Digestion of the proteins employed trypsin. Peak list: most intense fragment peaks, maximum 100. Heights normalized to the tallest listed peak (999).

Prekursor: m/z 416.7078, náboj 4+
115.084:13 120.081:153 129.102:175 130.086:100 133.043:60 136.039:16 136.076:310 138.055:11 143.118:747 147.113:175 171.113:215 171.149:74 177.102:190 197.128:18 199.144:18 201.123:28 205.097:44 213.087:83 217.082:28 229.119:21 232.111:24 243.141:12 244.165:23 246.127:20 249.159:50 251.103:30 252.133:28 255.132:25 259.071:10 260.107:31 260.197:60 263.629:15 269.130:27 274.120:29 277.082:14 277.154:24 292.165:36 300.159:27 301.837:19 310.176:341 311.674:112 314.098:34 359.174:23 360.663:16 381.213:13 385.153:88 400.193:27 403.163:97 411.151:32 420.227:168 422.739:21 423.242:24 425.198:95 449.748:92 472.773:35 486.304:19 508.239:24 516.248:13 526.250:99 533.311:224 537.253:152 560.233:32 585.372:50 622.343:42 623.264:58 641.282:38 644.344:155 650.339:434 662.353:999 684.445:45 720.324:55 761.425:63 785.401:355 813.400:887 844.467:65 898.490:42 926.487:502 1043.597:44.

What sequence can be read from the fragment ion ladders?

The precursor m/z of 416.7078 at charge 4+ translates to a neutral mass of 1662.802 Da.

Start at 19.018 (water plus a proton) and follow the y series from the C-terminus:
y1 147.113: +128.095 = K
y2 310.176: +163.063 = Y
y3 425.198: +115.022 = D
y4 526.250: +101.052 = T
y5 641.282: +115.032 = D
Last y ion to whole peptide (MH+): 1022.53 = a gap of unknown composition

b ladder from the N-terminus, baseline proton = 1.007:
b? 400.193: +399.186 = a gap of unknown composition
b? 537.253: +137.060 = H
b? 650.339: +113.086 = L/I
b? 813.400: +163.061 = Y
b? 926.487: +113.087 = L/I

The complement of y 641.282 lies 97.05 from b 926.487: P

Reading, N- to C-terminus: {399.186}HLYLPDTDYK (unresolved stretches are given as masses). Any L could be I.

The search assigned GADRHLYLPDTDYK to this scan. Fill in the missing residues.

399.186 = GADR (calculated 399.187)
Whole peptide: calculated 1662.800 Da, measured 1662.802.

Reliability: very strong, 99%
Fragment assignments: 129.102 -> y1-H2O, 130.086 -> y1-NH3, 136.076 -> Y immonium, 147.113 -> y1, 263.629 -> y4++, 269.130 -> b5++, 292.165 -> y2-H2O, 310.176 -> y2, 360.663 -> y6-H2O++, 400.193 -> b4, 425.198 -> y3, 508.239 -> y4-H2O, 526.250 -> y4, 537.253 -> b5, 622.343 -> a6, 623.264 -> y5-H2O, 641.282 -> y5, 650.339 -> b6, 720.324 -> y6-H2O, 785.401 -> a7, 813.400 -> b7, 898.490 -> a8, 926.487 -> b8
Further peaks fit a co-eluting peptide: AVEIC(cam)LK, charge 2, m/z 416.73; its peaks: 171.113 -> b2, 260.197 -> y2, 420.227 -> y3, 533.311 -> y4, 662.353 -> y5, 761.425 -> y6